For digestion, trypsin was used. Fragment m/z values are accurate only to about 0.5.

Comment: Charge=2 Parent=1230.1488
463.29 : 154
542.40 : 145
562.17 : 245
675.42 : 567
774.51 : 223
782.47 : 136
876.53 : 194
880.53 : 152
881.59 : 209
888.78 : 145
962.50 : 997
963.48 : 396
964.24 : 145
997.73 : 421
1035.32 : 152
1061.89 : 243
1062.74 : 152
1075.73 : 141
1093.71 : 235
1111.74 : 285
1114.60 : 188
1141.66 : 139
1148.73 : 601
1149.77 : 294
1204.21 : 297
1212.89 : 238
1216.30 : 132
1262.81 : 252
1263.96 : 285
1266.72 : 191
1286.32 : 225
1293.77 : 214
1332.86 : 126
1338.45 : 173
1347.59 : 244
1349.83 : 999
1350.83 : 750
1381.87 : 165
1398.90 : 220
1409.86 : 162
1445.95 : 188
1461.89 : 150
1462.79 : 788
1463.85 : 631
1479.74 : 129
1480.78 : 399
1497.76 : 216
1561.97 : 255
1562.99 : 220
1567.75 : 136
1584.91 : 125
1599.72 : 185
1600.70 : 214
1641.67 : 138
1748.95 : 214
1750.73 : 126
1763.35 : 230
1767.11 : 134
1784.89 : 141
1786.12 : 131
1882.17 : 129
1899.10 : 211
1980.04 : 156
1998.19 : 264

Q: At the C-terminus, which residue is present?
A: R (arginine).

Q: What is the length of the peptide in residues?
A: 22 amino acid residues.

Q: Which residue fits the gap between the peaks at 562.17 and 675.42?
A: The observed gap, 113.25, agrees with the residue mass of leucine or isoleucine (L/I), 113.08.

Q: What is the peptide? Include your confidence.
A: QLVDEIAEVLSNSVSTVIVDYR[+10.0083] (99%)

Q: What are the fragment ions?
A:
463.29 y3
562.17 y4
675.42 y5
774.51 y6
880.53 b8-18
881.59 b8-17 or y16^2+
962.50 y8
963.48 y8 M+1
997.73 b9
1061.89 y9
1062.74 y9 M+1
1093.71 b10-17
1148.73 y10
1149.77 y10 M+1
1262.81 y11
1293.77 b12-18
1332.86 y12-17
1349.83 y12
1350.83 y12 M+1
1381.87 b13-17
1398.90 b13
1445.95 y13-17
1462.79 y13
1463.85 y13 M+1
1479.74 b14-18
1480.78 b14-17
1497.76 b14
1561.97 y14
1562.99 y14 M+1
1567.75 b15-17
1584.91 b15
1767.11 b17-18
1784.89 b17
1980.04 b19-17

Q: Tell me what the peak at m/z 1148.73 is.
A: m/z 1148.73 represents y10, namely the last 10 residues (SVSTVIVDYR), charge 1+.

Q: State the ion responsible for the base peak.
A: The signal at m/z 1349.83 is annotated y12: the last 12 residues (SNSVSTVIVDYR), charge 1+.

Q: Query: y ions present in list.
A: y3, y4, y5, y6, y8, y9, y10, y11, y12, y13 and y14.

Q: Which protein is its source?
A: Large ribosomal subunit protein uL10 (rplJ, A6QEJ1), residues 10 to 31.